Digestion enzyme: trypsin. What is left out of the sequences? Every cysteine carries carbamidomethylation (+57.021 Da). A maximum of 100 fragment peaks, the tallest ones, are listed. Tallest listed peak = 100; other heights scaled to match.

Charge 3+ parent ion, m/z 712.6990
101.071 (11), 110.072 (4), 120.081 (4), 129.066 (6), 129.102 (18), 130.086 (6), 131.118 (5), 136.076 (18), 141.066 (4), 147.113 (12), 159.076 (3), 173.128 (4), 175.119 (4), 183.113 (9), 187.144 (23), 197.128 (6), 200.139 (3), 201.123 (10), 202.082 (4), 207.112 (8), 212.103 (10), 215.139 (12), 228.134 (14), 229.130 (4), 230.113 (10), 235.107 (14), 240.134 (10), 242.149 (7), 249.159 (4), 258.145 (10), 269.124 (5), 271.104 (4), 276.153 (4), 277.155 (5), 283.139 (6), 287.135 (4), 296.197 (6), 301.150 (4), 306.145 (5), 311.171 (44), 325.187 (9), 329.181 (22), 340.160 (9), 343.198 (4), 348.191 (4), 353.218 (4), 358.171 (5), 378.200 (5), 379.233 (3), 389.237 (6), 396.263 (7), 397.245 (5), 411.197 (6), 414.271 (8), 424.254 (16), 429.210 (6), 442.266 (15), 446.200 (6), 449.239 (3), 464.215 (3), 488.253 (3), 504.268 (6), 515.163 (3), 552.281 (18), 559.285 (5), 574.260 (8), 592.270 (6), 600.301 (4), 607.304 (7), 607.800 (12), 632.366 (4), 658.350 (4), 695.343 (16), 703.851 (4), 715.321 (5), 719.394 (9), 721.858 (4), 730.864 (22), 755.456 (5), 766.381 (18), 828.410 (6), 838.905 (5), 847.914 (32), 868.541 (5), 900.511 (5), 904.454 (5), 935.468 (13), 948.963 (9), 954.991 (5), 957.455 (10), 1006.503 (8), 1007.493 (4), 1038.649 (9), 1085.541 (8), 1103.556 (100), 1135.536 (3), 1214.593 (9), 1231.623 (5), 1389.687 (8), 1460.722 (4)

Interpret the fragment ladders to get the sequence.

The precursor sits at m/z 712.6990 with charge 3+, so the neutral mass is 2135.075 Da.

From the C-terminus, the y series, with water plus one proton (19.018) as its origin:
y1 147.113: +128.095 = K
y2 276.153: +129.040 = E
y3 389.237: +113.084 = L/I
y4 504.268: +115.031 = D
y5 632.366: +128.098 = K
y6 719.394: +87.028 = S
y8 935.468: +216.074 = possibly D + T, or E + S (order not shown)
y9 1006.503: +71.035 = A
y10 1103.556: +97.053 = P
y11 1231.623: +128.067 = Q
y13 1389.687: +158.064 = possibly A + S, or G + T (order not shown)
y14 1460.722: +71.035 = A
End of the y ladder to MH+: 675.36 = a gap (residues unknown)

From the N-terminus, the b series, with one proton (1.007) as its origin:
b(n) 129.066: +128.059 = possibly Q, or A + G (order not shown)
b(n) 228.134: +99.068 = V
b(n) 329.181: +101.047 = T
b(n) 442.266: +113.085 = L/I

Between the cleavages of b 442.266 and y 1460.722, by the precursor mass: 234.10 = possibly A + Y, or F + S, or H + P (order not shown)

Together the steps give [128.059]VTL[234.10]A[158.064]QPA[216.074]SKDLEK, with each open stretch written as its mass. Mass does not tell L from I, so L stands for either.

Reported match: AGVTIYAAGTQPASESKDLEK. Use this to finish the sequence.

128.059: AG, 128.059 by calculation
234.10: YA, 234.100 by calculation
158.064: GT, 158.069 by calculation
216.074: SE, 216.075 by calculation
Calculated mass 2135.075 Da; observed 2135.075 Da.

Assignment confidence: 0.99
Ion assignments: 147.11 y1, 276.15 y2, 389.24 y3, 504.27 y4, 632.37 y5, 719.39 y6, 935.47 y8, 1006.50 y9, 1103.56 y10, 552.28 y10^2+, 1231.62 y11, 1389.69 y13, 695.34 y13^2+, 1460.72 y14, 730.86 y14^2+, 766.38 y15^2+, 847.91 y16^2+, 904.45 y17^2+, 129.07 b2, 228.13 b3, 329.18 b4, 442.27 b5, 129.10 y1-H2O, 130.09 y1-NH3, 258.15 y2-H2O, 1085.54 y10-H2O, 1214.59 y11-NH3, 607.30 y11-H2O^2+, 607.80 y11-NH3^2+, 721.86 y14-H2O^2+, 838.91 y16-H2O^2+, 311.17 b4-H2O, 424.25 b5-H2O, 658.35 b7-H2O, 101.07 a2, 200.14 a3, 414.27 a5, 141.07 int. GT-H2O, 159.08 int. GT, 173.13 int. VT-CO, 183.11 int. VT-H2O, 187.14 int. TI-CO, 197.13 int. TI-H2O, 201.12 int. VT, 207.11 int. YA-CO, 212.10 int. TQ-H2O, 215.14 int. TI, 230.11 int. TQ, 235.11 int. YA, 249.16 int. IY-CO, 269.12 int. GTQ-H2O, 277.16 int. IY, 287.14 int. GTQ, 301.15 int. AAGT, 306.15 int. YAA, 348.19 int. IYA, 358.17 int. AGTQ, 378.20 int. TIY, 449.24 int. TIYA, 600.30 int. PASESK, 136.08 imm. Y